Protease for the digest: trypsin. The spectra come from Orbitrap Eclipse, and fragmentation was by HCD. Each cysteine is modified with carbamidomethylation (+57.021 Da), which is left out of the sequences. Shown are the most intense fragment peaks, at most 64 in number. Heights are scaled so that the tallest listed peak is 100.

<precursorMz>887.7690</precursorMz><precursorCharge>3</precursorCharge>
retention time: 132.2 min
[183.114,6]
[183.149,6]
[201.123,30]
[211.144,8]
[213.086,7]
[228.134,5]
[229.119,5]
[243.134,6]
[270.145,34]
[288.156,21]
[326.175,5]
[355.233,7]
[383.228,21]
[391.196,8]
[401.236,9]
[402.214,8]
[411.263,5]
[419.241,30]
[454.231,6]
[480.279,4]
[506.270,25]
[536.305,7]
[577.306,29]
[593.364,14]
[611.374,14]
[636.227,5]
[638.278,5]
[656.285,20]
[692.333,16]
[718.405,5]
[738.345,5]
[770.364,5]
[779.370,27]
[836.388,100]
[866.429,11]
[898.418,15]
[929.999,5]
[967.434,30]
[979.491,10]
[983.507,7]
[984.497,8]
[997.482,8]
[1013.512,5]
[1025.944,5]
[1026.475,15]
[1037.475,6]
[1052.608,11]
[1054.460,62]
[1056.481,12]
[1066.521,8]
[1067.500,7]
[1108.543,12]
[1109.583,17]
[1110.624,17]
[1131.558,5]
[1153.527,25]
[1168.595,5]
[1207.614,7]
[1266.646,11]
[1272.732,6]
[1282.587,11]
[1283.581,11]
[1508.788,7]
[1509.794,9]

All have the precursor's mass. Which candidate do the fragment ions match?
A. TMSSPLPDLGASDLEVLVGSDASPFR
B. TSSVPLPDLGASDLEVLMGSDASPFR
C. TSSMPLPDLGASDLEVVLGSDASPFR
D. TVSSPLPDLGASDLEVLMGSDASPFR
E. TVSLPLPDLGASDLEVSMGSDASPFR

Select E (TVSLPLPDLGASDLEVSMGSDASPFR). Ion types: b and y; matched: 6 for A, 7 for B, 6 for C, 9 for D and 16 for E.

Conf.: confident, 99%
Identified fragments:
ion	m/z
y(3)	419.241
y(4)	506.270
y(5)	577.306
y(6)	692.333
y(7)	779.370
y(8)	836.388
y(9)	967.434
y(10)	1054.460
y(11)	1153.527
y(12)	1282.587
b(2)	201.123
b(3)	288.156
b(4)	401.236
b(6)	611.374
b(13)	1266.646
b(15)	1508.788
y(3)-NH3	402.214
b(2)-H2O	183.114
b(3)-H2O	270.145
b(4)-H2O	383.228
b(5)-H2O	480.279
b(6)-H2O	593.364
internal LP-CO	183.149
internal LP	211.144
internal PD	213.086
internal DL	229.119
internal LE	243.134
internal SLPL	411.263
internal PDLGA	454.231
internal PLPDL	536.305
y(12) iso1	1283.581
b(15) iso1	1509.794